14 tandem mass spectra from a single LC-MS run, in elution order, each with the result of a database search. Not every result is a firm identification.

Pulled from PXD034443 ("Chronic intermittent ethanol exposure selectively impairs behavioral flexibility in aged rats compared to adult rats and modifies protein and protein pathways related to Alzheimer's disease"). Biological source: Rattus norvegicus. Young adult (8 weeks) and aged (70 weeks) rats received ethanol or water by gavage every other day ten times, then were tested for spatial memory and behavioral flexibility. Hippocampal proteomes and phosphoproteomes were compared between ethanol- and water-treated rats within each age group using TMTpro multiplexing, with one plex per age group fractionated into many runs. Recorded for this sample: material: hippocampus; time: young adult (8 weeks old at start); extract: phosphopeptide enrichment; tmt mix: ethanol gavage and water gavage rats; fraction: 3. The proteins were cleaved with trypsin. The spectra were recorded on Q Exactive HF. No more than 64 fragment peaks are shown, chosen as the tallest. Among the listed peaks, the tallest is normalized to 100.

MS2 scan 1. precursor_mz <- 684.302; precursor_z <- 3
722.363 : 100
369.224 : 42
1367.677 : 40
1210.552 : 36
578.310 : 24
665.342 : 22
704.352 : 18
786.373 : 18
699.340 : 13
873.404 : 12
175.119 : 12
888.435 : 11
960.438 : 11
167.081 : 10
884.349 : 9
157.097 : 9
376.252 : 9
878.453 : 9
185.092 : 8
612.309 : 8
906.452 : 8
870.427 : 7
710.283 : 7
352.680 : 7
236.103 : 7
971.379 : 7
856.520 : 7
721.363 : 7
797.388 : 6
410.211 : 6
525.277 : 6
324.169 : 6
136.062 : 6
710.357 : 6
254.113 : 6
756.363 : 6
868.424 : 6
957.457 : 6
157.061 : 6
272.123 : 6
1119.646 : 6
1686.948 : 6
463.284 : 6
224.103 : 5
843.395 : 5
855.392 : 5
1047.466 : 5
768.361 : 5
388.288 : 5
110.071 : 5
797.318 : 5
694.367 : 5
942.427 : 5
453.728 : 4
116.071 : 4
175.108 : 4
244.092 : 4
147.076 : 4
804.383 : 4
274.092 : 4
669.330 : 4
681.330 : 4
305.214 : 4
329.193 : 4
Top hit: [+304.2071]-ASDSGPSSSSSSSSS[+79.9663]PPR
Reliability: very likely, 90%
Competing matches: [+304.2071]-ASDSGPSSSSSSSS[+79.9663]SPPR [long shot, 5%]
The site of the modification is ambiguous.
Bonds covered: 12 of 17; Protein: Drebrin (Dbn1, Q07266)
Ion assignments (best match):
722.363,b5
369.224,y3
578.310,b3
665.342,b4
704.352,b5-H2O
786.373,y8-H3PO4
699.340,y7-H3PO4
873.404,y9-H3PO4
175.119,y1
888.435,b7-H2O
960.438,y10-H3PO4
167.081,internal-PS-H2O
884.349,y8
157.097,internal-PS-CO
376.252,b1
878.453,a7
185.092,internal-PS
612.309,y6-H3PO4
906.452,b7
710.283,y6
971.379,y9
525.277,y5-H3PO4
254.113,internal-PSS-H2O
272.123,internal-PSS
463.284,b2
1047.466,y11-H3PO4
797.318,y7
694.367,a5
305.214,intact tag

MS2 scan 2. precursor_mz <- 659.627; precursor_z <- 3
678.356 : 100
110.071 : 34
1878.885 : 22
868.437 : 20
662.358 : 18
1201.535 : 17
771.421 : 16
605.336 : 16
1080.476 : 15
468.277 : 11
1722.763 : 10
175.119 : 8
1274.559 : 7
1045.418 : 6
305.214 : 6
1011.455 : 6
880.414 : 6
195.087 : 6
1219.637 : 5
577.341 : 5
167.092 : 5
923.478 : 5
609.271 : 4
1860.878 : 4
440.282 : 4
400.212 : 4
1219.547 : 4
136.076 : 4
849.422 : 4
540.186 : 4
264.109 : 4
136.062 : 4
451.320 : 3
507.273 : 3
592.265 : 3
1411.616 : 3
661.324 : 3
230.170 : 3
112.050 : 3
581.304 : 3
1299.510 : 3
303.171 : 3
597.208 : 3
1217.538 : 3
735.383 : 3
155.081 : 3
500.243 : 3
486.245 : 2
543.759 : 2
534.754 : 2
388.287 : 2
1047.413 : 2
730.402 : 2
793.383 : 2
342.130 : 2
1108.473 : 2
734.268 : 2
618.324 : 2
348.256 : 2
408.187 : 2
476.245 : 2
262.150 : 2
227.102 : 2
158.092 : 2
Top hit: [+304.2071]-YHGHS[+79.9663]MSDPGVSYR
Reliability: near certain, 99%
Bonds covered: 10 of 13
Ion assignments:
678.356,y6
110.071,imm H
868.437,b5-H3PO4
662.358,b3
1201.535,b8-H3PO4
605.336,b2
1080.476,y10-H3PO4
468.277,b1
175.119,y1
1274.559,y12-H3PO4
305.214,intact tag
1011.455,y9
880.414,y8
195.087,internal-HG
577.341,a2
167.092,internal-HG-CO
609.271,y11-H3PO4^2+
440.282,a1
400.212,b4^2+
136.076,imm Y
1411.616,y13-H3PO4
661.324,y6-NH3
581.304,y5
1299.510,b8
303.171,b2^2+
1217.538,y11-H3PO4
155.081,internal-PG
500.243,b6-H3PO4^2+
543.759,b7-H3PO4^2+
793.383,y7
408.187,y3-NH3
158.092,y1-NH3

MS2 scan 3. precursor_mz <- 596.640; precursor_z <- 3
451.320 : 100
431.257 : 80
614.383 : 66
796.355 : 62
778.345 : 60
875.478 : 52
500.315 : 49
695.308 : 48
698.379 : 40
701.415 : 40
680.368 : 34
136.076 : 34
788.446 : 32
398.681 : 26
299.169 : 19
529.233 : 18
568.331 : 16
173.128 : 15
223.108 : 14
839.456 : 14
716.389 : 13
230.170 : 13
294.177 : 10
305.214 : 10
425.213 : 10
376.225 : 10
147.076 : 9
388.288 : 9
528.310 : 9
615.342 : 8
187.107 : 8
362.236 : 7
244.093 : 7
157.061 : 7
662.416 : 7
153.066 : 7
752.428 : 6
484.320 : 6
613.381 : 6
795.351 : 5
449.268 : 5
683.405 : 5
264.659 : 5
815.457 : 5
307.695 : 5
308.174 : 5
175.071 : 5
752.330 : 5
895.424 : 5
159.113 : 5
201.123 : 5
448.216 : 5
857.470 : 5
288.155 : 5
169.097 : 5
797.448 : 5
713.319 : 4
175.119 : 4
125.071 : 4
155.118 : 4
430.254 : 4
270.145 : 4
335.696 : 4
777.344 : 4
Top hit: [+304.2071]-GS[+79.9663]PSTVSSSYK[+304.2071]
Reliability: near certain, 99%
Bonds covered: 8 of 10; Protein: Neurofilament medium polypeptide (Nefm, P12839)
Ion assignments:
451.320,y1
431.257,b2-H3PO4
614.383,y2
796.355,b5-H2O
875.478,y5
695.308,b4-H2O
701.415,y3
136.076,imm Y
788.446,y4
529.233,b2
173.128,internal-TV-CO
716.389,b5-H3PO4
305.214,intact tag
147.076,internal-SS-CO
528.310,b3-H3PO4
615.342,b4-H3PO4
187.107,internal-VS
362.236,b1
157.061,internal-SS-H2O
683.405,y3-H2O
815.457,b6-H3PO4
307.695,y2^2+
175.071,internal-SS
895.424,b6-H2O
159.113,internal-VS-CO
201.123,internal-TV
857.470,y5-H2O
288.155,internal-STV
169.097,internal-VS-H2O
713.319,b4
270.145,internal-STV-H2O

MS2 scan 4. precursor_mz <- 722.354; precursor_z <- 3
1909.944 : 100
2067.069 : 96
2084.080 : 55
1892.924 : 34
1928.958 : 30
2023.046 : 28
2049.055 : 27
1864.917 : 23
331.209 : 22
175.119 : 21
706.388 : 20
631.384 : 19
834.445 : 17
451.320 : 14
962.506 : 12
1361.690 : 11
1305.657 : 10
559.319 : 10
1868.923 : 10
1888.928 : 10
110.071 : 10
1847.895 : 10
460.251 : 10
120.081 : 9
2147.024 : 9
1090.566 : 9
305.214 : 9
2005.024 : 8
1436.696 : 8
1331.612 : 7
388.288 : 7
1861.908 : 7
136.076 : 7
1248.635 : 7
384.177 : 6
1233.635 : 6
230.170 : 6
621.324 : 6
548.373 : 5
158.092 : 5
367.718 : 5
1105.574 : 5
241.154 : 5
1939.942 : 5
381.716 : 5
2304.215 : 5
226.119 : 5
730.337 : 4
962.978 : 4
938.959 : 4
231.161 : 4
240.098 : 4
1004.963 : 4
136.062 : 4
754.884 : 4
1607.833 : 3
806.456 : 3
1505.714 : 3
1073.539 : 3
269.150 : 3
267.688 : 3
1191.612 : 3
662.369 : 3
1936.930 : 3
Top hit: [+304.2071]-RTS[+79.9663]MGGTQQQFVEGVR
Reliability: very likely, 85%
Competing matches: [+304.2071]-RT[+79.9663]SMGGTQQQFVEGVR [long shot, 15%]
The site of the modification is ambiguous.
Bonds covered: 13 of 15; Protein: Catenin beta-1 (Ctnnb1, Q9WU82)
Ion assignments (best match):
331.209,y3
175.119,y1
706.388,y6
631.384,b3-H3PO4
834.445,y7
962.506,y8
1361.690,b10-H3PO4
1305.657,y12
559.319,y5
460.251,y4
120.081,imm F
1090.566,y9
305.214,intact tag
1436.696,y13
1331.612,b9
1248.635,y11
1233.635,b9-H3PO4
158.092,y1-NH3
1105.574,b8-H3PO4
381.716,b4-H3PO4^2+
730.337,b10^2+
231.161,b1^2+
754.884,b11-H3PO4^2+
1607.833,b12-H3PO4
1505.714,y14-H3PO4
1073.539,y9-NH3
1191.612,y10

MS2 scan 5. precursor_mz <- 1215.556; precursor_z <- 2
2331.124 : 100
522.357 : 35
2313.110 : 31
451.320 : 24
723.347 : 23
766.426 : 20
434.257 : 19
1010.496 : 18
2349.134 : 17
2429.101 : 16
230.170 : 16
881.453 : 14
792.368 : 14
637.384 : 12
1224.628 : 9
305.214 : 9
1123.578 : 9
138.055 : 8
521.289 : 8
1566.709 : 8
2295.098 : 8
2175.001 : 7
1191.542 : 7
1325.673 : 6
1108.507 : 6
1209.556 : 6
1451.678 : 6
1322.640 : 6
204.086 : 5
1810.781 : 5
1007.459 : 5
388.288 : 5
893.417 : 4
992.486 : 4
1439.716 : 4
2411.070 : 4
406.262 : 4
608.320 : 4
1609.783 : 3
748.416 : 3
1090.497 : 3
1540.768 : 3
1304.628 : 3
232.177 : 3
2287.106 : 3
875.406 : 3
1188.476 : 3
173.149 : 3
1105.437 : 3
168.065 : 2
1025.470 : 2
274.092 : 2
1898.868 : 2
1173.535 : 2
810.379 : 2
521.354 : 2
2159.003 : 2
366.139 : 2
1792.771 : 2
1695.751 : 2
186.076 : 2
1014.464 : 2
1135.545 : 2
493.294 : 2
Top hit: [+304.2071]-ESSDS[+79.9663]TNTTIEDEDAK[+304.2071]
Reliability: toss-up, 55%
Competing matches: [+304.2071]-ESSDST[+79.9663]NTTIEDEDAK[+304.2071] [toss-up, 40%]
The site of the modification is ambiguous.
Protein: Calcium/calmodulin-dependent protein kinase type II subunit beta (Camk2b, P08413)
Ion assignments (best match):
522.357,y2
451.320,y1
723.347,b4
766.426,y4
434.257,b1
1010.496,y6
881.453,y5
792.368,b5-H3PO4
637.384,y3
1224.628,y8
305.214,intact tag
1123.578,y7
521.289,b2
1566.709,b12-H3PO4
1325.673,y9
1108.507,b8-H3PO4
1209.556,b9-H3PO4
1451.678,b11-H3PO4
1322.640,b10-H3PO4
1810.781,b14-H3PO4
1007.459,b7-H3PO4
893.417,b6-H3PO4
992.486,y6-H2O
1439.716,y10
406.262,a1
608.320,b3
1609.783,y12-H3PO4
748.416,y4-H2O
1540.768,y11
1188.476,b8-H2O
1105.437,b7
1898.868,y15-H3PO4
1695.751,b13-H3PO4
493.294,a2

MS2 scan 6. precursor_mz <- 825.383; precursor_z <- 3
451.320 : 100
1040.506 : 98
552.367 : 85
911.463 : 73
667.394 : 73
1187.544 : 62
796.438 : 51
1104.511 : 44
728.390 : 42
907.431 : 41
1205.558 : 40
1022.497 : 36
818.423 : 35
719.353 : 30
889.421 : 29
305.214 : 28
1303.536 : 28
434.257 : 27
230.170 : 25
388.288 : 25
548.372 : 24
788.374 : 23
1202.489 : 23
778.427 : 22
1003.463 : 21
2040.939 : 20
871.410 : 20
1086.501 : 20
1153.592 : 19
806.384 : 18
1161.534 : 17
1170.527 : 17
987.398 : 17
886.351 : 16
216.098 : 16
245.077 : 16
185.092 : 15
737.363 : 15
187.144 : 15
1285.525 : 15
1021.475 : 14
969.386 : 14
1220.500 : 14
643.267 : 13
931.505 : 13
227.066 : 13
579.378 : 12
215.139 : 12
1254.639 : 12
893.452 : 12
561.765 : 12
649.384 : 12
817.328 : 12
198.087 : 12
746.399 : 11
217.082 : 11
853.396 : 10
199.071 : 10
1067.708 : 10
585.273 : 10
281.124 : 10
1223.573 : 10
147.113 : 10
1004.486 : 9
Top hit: [+304.2071]-ES[+79.9663]SESTNTTIEDEDTK[+304.2071]
Reliability: toss-up, 50%
Competing matches: [+304.2071]-ESS[+79.9663]ESTNTTIEDEDTK[+304.2071] [toss-up, 45%]
The site of the modification is ambiguous.
Protein: Calcium/calmodulin-dependent protein kinase type II subunit alpha (Camk2a, P11275)
Ion assignments (best match):
451.320,y1
1040.506,y6
552.367,y2
911.463,y5
667.394,y3
796.438,y4
907.431,b6-H3PO4
1022.497,y6-H2O
719.353,b4-H3PO4
305.214,intact tag
1303.536,b9-H2O
434.257,b1
1202.489,b8-H2O
778.427,y4-H2O
1153.592,y7
806.384,b5-H3PO4
987.398,b6-H2O
886.351,b5-H2O
216.098,internal-TN
245.077,internal-ED
187.144,internal-TI-CO
1021.475,b7-H3PO4
1220.500,b8
227.066,internal-ED-H2O
215.139,internal-TI
1254.639,y8
893.452,y5-H2O
649.384,y3-H2O
817.328,b4
198.087,internal-TN-H2O
217.082,internal-SE
199.071,internal-SE-H2O
1223.573,b9-H3PO4

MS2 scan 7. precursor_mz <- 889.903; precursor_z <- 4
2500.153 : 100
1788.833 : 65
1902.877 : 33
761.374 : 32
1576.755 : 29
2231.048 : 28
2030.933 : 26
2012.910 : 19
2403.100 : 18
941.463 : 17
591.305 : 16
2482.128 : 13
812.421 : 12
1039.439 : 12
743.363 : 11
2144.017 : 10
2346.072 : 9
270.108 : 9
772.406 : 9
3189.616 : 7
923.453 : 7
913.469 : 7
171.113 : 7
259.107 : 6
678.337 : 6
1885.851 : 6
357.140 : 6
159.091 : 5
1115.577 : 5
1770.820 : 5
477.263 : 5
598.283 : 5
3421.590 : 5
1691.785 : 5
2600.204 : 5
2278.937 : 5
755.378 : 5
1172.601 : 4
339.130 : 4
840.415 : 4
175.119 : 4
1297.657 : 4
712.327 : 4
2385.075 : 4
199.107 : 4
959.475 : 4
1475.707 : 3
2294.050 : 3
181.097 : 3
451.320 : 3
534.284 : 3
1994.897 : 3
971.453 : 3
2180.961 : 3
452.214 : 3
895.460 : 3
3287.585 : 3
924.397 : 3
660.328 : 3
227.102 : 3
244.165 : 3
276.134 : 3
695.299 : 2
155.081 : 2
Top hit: [+304.2071]-GDGGST[+79.9663]PTPGDSLQNPDTSSEALSEPESQRR
Reliability: very likely, 95%
Bonds covered: 18 of 30; Protein: Mitoguardin 2 (Miga2, A6JTY1)
Ion assignments:
2500.153,y23
1788.833,y16
1902.877,y17
761.374,b6-H3PO4
1576.755,y14
2231.048,y20
2030.933,y18
2012.910,y18-H2O
2403.100,y22
591.305,b4
2482.128,y23-H2O
1039.439,b8-H2O
2144.017,y19
2346.072,y21
270.108,internal-PGD
772.406,y6
171.113,internal-PT-CO
678.337,b5
1885.851,y17-NH3
357.140,internal-PGDS
1770.820,y16-H2O
477.263,b2
598.283,internal-PGDSLQ
1691.785,y15
755.378,y6-NH3
1172.601,y10
175.119,y1
2385.075,y22-H2O
199.107,internal-PT
959.475,b8-H3PO4
1475.707,y13
181.097,internal-PT-H2O
534.284,b3
971.453,y8-NH3
660.328,b5-H2O
227.102,internal-EP
155.081,internal-PG

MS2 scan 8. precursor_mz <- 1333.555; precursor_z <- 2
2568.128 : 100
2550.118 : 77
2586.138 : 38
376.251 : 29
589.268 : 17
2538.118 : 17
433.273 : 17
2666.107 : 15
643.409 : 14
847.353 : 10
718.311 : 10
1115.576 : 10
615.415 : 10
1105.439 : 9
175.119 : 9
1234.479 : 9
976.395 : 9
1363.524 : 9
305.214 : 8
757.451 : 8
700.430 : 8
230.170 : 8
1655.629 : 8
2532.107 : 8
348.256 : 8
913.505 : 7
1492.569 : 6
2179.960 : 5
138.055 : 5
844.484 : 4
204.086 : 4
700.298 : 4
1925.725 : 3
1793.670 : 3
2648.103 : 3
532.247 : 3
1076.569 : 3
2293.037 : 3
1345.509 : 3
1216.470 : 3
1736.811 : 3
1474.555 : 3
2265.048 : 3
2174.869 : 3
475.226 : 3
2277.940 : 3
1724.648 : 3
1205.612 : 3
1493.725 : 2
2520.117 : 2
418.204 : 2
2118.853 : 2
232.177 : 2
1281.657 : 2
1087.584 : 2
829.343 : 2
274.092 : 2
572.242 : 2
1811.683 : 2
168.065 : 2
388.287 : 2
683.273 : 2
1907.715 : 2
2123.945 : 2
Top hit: [+304.2071]-AGPLGGSS[+79.9663]YEEEEEEEGGGGGER
Reliability: near certain, 98%
Bonds covered: 19 of 22
Ion assignments:
376.251,b1
589.268,y7
433.273,b2
2666.107,precursor
643.409,b4
847.353,y9
718.311,y8
615.415,a4
1105.439,y11
175.119,y1
1234.479,y12
976.395,y10
1363.524,y13
305.214,intact tag
757.451,b6
700.430,b5
1655.629,y15
348.256,a1
913.505,b8-H3PO4
1492.569,y14
844.484,b7
700.298,y8-H2O
1925.725,y19-H3PO4
532.247,y6
1076.569,b9-H3PO4
1345.509,y13-H2O
1216.470,y12-H2O
1474.555,y14-H2O
475.226,y5
1724.648,y16-H3PO4
1205.612,b10-H3PO4
418.204,y4
829.343,y9-H2O
572.242,y7-NH3
1811.683,y17-H3PO4

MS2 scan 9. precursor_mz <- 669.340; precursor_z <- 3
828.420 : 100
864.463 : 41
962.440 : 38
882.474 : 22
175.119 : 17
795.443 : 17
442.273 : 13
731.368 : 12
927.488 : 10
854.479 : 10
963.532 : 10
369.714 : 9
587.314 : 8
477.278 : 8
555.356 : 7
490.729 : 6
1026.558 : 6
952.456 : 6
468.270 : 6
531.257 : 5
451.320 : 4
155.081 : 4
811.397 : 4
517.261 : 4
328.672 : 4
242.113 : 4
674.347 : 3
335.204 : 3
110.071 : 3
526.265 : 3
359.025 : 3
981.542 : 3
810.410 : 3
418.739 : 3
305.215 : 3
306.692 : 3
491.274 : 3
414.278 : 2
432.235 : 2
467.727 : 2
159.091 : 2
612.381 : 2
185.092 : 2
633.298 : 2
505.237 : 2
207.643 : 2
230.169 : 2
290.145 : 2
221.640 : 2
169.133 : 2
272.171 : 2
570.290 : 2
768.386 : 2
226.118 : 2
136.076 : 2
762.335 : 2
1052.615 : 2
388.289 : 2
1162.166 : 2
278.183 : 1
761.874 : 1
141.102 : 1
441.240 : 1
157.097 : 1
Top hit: [+304.2071]-HLGGS[+79.9663]GSVVPGSPSLDR
Reliability: near certain, 98%
Bonds covered: 12 of 16
Ion assignments:
828.420,y8
962.440,b7-H2O
882.474,b7-H3PO4
175.119,y1
795.443,b6-H3PO4
442.273,b1
731.368,y7
927.488,y9
369.714,b5-H3PO4^2+
587.314,y5
555.356,b2
490.729,b7^2+
1026.558,y10
531.257,b8-H2O^2+
155.081,internal-PG
811.397,y8-NH3
328.672,y6-H2O^2+
242.113,internal-PGS
674.347,y6
335.204,b4^2+
110.071,imm H
981.542,b8-H3PO4
810.410,y8-H2O
305.215,intact tag
306.692,b3^2+
491.274,b8-H3PO4^2+
414.278,a1
612.381,b3
185.092,internal-SP
290.145,y2
221.640,b1^2+
570.290,y5-NH3
278.183,b2^2+
157.097,internal-SP-CO

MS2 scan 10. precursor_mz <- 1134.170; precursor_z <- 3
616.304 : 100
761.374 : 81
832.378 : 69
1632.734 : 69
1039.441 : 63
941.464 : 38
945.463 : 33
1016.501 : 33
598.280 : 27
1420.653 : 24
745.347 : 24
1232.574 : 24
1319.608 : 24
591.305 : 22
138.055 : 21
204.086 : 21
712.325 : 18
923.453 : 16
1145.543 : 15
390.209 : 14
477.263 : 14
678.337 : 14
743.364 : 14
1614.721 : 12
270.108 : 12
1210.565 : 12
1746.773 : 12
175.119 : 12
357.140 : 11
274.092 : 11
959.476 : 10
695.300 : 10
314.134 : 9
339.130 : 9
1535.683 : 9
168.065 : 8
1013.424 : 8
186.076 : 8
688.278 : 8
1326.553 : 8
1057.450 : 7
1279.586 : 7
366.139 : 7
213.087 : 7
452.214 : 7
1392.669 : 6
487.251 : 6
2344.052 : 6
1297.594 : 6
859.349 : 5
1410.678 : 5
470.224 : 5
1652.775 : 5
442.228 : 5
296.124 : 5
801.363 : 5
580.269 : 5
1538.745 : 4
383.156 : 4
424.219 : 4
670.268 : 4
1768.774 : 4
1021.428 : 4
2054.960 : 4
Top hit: [+304.2071]-GDGGST[+79.9663]PTPGDSLQNPDTSSEALSEPESQR
Reliability: very likely, 95%
Bonds covered: 20 of 29; Protein: Mitoguardin 2 (Miga2, A6JTY1)
Ion assignments:
616.304,y5
761.374,b6-H3PO4
832.378,y7
1632.734,y15
1039.441,b8-H2O
945.463,y8
1016.501,y9
598.280,internal-PGDSLQ
1420.653,y13
745.347,y6
1232.574,y11
1319.608,y12
591.305,b4
1145.543,y10
390.209,y3
477.263,b2
678.337,b5
1614.721,y15-H2O
270.108,internal-PGD
1746.773,y16
175.119,y1
357.140,internal-PGDS
959.476,b8-H3PO4
314.134,internal-PDT
1535.683,y14
1326.553,b11
1057.450,b8
213.087,internal-PD
2344.052,y22
859.349,b6
470.224,internal-PGDSL
296.124,internal-PDT-H2O
1768.774,b15

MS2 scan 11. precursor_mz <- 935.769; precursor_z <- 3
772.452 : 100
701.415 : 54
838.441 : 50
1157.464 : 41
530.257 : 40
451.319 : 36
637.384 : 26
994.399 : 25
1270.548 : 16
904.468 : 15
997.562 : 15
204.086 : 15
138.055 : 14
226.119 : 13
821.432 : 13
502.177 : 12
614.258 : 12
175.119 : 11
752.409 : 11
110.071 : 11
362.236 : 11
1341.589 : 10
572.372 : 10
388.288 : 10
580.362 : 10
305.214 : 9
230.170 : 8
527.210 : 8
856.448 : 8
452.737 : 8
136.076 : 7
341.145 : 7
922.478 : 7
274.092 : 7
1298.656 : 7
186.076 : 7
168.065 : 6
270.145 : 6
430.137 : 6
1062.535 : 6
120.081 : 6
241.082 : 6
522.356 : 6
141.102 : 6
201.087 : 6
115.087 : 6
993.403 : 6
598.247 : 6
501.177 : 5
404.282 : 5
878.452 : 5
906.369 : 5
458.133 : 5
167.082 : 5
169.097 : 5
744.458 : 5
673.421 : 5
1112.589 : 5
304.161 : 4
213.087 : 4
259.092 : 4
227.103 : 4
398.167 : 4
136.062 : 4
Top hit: [+304.2071]-GPLEAPQDGEAEEGTTS[+79.9663]DGEK[+304.2071]
Reliability: very likely, 95%
Bonds covered: 11 of 20; Protein: A-kinase anchor protein 12 (Akap12, Q5QD51)
Ion assignments:
772.452,b5
701.415,b4
451.319,y1
637.384,y3
997.562,b7
821.432,y5-H3PO4
752.409,y4
362.236,b1
572.372,b3
580.362,y2
305.214,intact tag
527.210,internal-PQDGE
341.145,internal-PQD
922.478,y6-H3PO4
1298.656,b10
598.247,internal-PQDGEA
744.458,a5
673.421,a4
1112.589,b8
398.167,internal-PQDG

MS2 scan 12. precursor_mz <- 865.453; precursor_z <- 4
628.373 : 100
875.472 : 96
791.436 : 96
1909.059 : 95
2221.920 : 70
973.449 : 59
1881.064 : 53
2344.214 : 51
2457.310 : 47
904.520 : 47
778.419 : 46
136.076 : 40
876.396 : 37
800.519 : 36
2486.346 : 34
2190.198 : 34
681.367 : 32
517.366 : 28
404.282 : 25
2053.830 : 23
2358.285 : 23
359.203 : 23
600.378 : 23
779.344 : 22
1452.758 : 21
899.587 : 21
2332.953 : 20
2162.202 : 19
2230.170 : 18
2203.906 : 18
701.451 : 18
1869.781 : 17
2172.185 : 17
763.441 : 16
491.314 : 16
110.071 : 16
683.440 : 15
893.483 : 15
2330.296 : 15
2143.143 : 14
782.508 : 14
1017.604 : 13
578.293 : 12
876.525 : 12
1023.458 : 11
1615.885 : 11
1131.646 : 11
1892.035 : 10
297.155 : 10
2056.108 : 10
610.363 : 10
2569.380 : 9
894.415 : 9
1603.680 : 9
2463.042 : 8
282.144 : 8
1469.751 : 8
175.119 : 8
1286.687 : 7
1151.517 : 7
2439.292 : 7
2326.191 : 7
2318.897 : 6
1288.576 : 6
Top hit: [+304.2071]-VSHYIINSSGPRPPVPPSPAQPPPGVS[+79.9663]PSR
Reliability: near certain, 98%
Bonds covered: 16 of 29; Protein: Adapter molecule crk (Crk, Q63768)
Ion assignments:
628.373,b3
875.472,y9-H3PO4
791.436,b4
1909.059,b15
973.449,y9
1881.064,a15
2344.214,y24-H3PO4
2457.310,y25-H3PO4
904.520,b5
778.419,y8-H3PO4
136.076,imm Y
876.396,y8
2486.346,b21
2190.198,b18
681.367,y7-H3PO4
404.282,b1
2358.285,b20
359.203,y3
600.378,a3
779.344,y7
1452.758,y15-H3PO4
2162.202,a18
2230.170,y23-H3PO4
2172.185,b18-H2O
763.441,a4
491.314,b2
110.071,imm H
2330.296,a20
2143.143,y22-H3PO4
1017.604,b6
578.293,internal-PPSPAQ
876.525,a5
1615.885,b12
1131.646,b7
1892.035,b15-NH3
297.155,internal-PAQ
2056.108,y21-H3PO4
610.363,b3-H2O
282.144,internal-PPS
175.119,y1

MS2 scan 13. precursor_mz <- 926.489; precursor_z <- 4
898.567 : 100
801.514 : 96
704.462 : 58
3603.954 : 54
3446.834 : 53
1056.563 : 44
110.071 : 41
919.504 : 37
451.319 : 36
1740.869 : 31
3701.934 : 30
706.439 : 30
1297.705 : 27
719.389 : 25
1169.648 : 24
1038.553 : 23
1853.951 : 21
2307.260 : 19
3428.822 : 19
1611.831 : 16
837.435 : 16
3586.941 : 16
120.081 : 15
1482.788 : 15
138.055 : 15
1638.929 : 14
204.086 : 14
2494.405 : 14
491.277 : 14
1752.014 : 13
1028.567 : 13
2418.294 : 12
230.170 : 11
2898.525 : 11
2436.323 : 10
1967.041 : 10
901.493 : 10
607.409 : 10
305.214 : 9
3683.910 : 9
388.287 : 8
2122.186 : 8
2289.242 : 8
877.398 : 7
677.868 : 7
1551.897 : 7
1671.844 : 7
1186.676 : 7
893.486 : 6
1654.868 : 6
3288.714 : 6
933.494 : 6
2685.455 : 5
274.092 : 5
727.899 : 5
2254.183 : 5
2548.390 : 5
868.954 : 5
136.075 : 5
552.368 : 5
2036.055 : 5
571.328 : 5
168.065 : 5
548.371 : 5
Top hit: [+304.2071]-EGLDISHLQGQEELLSSQEK[+304.2071]S[+79.9663]PGTK[+304.2071]
Reliability: likely, 75%
Competing matches: [+304.2071]-EGLDISHLQGQEELLSS[+79.9663]QEK[+304.2071]SPGTK[+304.2071] [long shot, 20%]
The site of the modification is ambiguous.
Ion assignments (best match):
1056.563,b7
110.071,imm H
919.504,b6
451.319,y1
1740.869,b13
706.439,y4
1297.705,b9
719.389,b4
1169.648,b8
1038.553,b7-H2O
1853.951,b14
1611.831,b12
1482.788,b11
1638.929,y10-H3PO4
491.277,b2
1752.014,y11-H3PO4
1028.567,a7
2436.323,y17-H3PO4
1967.041,b15
901.493,b6-H2O
305.214,intact tag
677.868,b10^2+
1551.897,y9-H3PO4
868.954,y10^2+
552.368,y2
2036.055,b16-H2O

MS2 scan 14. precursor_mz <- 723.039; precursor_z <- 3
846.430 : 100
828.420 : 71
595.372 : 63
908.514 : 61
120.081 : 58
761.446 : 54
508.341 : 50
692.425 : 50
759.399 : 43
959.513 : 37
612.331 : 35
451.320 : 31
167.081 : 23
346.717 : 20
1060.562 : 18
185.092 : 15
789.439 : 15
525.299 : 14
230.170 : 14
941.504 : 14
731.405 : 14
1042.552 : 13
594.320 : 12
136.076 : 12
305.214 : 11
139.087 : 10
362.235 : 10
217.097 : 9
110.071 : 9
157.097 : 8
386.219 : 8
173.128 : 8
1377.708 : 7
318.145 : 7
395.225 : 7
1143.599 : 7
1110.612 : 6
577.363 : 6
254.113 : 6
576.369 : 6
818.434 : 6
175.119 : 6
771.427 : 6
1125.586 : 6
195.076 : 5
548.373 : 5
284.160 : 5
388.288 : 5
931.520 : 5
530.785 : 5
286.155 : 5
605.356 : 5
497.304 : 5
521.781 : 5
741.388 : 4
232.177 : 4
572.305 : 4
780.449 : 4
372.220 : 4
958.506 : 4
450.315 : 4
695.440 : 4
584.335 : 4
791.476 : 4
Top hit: [+304.2071]-GYSFSLTTFS[+79.9663]PSGK[+304.2071]
Reliability: near certain, 99%
Bonds covered: 11 of 13; Protein: Proteasome subunit alpha type-2 (Psma2, P17220)
Ion assignments:
846.430,b5
828.420,b5-H2O
595.372,y3
908.514,y6-H3PO4
120.081,imm F
761.446,y5-H3PO4
508.341,y2
692.425,y4
759.399,b4
959.513,b6
612.331,b3
451.320,y1
167.081,internal-PS-H2O
346.717,y4^2+
1060.562,b7
185.092,internal-PS
525.299,b2
941.504,b6-H2O
731.405,a4
1042.552,b7-H2O
594.320,b3-H2O
136.076,imm Y
305.214,intact tag
362.235,b1
157.097,internal-PS-CO
1377.708,b10-H3PO4
1143.599,b8-H2O
1110.612,y8-H3PO4
577.363,y3-H2O
818.434,a5
931.520,a6
497.304,a2
741.388,b4-H2O
584.335,a3